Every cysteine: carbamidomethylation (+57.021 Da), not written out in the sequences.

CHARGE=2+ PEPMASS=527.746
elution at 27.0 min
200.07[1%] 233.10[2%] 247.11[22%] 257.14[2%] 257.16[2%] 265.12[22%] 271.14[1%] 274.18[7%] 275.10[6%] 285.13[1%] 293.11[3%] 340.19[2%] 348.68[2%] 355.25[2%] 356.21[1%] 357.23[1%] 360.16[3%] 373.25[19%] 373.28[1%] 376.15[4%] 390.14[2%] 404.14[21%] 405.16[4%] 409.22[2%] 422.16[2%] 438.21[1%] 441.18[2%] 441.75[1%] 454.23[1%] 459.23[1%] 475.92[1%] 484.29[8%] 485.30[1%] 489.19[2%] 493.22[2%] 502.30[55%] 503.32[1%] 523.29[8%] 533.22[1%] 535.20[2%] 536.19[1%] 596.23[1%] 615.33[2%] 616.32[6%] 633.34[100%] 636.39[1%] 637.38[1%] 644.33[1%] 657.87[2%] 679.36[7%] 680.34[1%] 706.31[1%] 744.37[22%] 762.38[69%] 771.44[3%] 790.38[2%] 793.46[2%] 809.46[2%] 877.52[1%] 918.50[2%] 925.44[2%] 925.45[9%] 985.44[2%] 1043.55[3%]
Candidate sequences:
1. EYEMEVVR [0.99]
Elemental formula: C45H71N11O16S
Calculated mass: 1053.4801 Da
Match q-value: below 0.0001
Source protein: Carbamoyl phosphate synthase large chain (carB, Q9A4D6)
Protein's organism: Caulobacter vibrioides
Labelled peaks: y(2)-NH3 257.16 | a(2) 265.12 | y(2) 274.18 | b(2)-H2O 275.10 | b(2) 293.11 | y(3)-H2O 355.25 | internal MEV 360.16 | y(3) 373.25 | b(3)-H2O 404.14 | b(3) 422.16 | y(4)-H2O 484.29 | y(4) 502.30 | y(5)-H2O 615.33 | y(5)-NH3 616.32 | y(5) 633.34 | y(6)-H2O 744.37 | y(6) 762.38 | y(7) 925.45

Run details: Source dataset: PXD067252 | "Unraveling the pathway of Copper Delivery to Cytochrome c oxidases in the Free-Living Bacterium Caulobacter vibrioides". Species: Caulobacter vibrioides NA1000. The sample: strain: NA1000; material: whole cells. Peptides were generated by digestion with trypsin. Instrument: timsTOF Pro.